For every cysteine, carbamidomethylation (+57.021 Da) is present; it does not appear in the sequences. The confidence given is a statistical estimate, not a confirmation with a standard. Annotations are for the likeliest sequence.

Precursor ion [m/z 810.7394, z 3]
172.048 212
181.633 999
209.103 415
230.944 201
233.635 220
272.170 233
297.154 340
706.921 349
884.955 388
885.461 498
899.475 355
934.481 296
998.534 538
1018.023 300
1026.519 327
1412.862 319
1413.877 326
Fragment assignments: {"y2+": 272.170, "y7+": 899.475, "y8+": 998.534, "y15++": 884.955, "y16++": 934.481, "b3-H2O+": 297.154, "y15++ M+1": 885.461}
Call: NTVTM[+15.9949]VSQLNNDVVFHETIPR - 90%
Bond coverage: 5 of 20
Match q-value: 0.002
Measured neutral mass: 2429.196 Da

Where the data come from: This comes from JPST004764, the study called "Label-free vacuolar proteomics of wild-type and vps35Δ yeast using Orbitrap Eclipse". Sampled organism(s): Saccharomyces cerevisiae. Enzyme used for proteolysis: trypsin. Note that the data were acquired on Orbitrap Eclipse with HCD fragmentation.